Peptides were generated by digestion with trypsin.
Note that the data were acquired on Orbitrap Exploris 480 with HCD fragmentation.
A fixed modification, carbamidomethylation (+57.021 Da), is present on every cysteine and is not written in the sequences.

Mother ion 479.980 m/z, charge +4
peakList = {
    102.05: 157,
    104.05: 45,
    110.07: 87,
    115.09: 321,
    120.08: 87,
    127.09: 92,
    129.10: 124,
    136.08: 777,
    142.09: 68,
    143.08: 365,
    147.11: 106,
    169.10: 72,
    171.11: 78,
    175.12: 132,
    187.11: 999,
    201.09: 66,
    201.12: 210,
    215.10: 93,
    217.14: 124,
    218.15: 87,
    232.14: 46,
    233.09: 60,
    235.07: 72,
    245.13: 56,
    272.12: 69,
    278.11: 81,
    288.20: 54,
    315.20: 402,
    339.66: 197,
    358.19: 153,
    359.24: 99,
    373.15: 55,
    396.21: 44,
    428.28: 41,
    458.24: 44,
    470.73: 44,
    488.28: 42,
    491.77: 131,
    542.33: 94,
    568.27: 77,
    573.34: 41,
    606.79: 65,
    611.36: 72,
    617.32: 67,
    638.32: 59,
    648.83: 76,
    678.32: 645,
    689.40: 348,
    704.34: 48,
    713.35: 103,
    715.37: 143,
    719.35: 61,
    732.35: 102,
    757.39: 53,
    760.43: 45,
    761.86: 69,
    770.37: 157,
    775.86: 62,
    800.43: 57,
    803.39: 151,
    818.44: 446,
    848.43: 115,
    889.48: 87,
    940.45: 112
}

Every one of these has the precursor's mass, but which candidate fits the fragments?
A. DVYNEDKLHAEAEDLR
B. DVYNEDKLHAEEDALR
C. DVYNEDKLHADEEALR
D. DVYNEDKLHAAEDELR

The answer is C. Count of matched b and y ions: 11 for A, 12 for B, 14 for C and 11 for D.

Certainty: 0.99
Marked peaks:
mz,ion
175.12,y1
288.20,y2
359.24,y3
488.28,y4
617.32,y5
732.35,y6
803.39,y7
940.45,y8
470.73,y8^2
648.83,y11^2
713.35,y12^2
770.37,y13^2
568.27,y14^3
215.10,b2
704.34,y12-H2O^2
761.86,y13-NH3^2
187.11,a2
102.05,imm E
110.07,imm H
136.08,imm Y